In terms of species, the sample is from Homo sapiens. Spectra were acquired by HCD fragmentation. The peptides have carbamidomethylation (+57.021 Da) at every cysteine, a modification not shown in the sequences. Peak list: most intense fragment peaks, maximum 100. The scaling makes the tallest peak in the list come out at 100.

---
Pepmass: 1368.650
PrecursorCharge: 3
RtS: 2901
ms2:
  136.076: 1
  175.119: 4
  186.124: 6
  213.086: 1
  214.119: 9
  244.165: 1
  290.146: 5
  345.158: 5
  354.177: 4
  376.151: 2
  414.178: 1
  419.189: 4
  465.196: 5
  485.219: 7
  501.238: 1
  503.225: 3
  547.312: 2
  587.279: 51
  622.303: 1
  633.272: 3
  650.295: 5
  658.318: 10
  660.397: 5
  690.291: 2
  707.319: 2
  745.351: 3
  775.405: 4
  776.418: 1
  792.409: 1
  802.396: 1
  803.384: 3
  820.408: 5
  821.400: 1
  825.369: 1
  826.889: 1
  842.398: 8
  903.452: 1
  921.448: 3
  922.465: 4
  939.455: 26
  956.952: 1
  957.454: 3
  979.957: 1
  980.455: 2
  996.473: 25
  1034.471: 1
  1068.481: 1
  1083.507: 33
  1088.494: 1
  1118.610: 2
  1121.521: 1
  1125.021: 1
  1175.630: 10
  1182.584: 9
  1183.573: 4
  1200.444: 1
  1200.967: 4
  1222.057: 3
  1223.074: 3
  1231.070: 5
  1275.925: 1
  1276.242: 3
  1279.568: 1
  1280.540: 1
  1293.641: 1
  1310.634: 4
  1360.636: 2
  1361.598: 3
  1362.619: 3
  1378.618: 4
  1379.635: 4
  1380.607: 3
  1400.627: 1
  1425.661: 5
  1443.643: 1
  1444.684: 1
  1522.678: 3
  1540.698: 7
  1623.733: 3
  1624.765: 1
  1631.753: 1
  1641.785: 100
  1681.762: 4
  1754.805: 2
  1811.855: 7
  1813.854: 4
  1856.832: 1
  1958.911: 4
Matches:
#1 [Carbamyl]-SAFDPLKNQDEINKNVMSAFGLTDDQVSGPPSAPAEDR | strong
#2 SAFDPLK[Carbamyl]NQDEINKNVMSAFGLTDDQVSGPPSAPAEDR | very weak
Localization is not certain.
Modifications: carbamylation on the N-terminus
Chemical formula: C174H271N49O64S
Calculated monoisotopic mass: 4102.9178 Da
Cleavages seen: 18 of 37
Organism: Homo sapiens
Observed mass: 4102.928 Da
Residues the ladder does not order: S1-K14, N15-A19, L22-T23, P34-A35
Matched peaks (first sequence): [(175.12, "y1+"), (186.12, "NV-CO internal"), (213.09, "DP internal"), (214.12, "NV internal"), (290.15, "y2+"), (345.16, "NVM internal"), (419.19, "y3+"), (587.28, "y5+"), (658.32, "y6+"), (745.35, "y7+"), (825.37, "y8-NH3+"), (842.40, "y8+"), (921.45, "y9-H2O+"), (939.46, "y9+"), (979.96, "y19++"), (980.46, "y19++ 13C"), (996.47, "y10+"), (1083.51, "y11+"), (1182.58, "y12+"), (1222.06, "y24-H2O++"), (1231.07, "y24++"), (1310.63, "y13+"), (1425.66, "y14+"), (1522.68, "y15-H2O+"), (1540.70, "y15+"), (1623.73, "y16-H2O+"), (1754.81, "y17+"), (1811.86, "y18+"), (1958.91, "y19+")]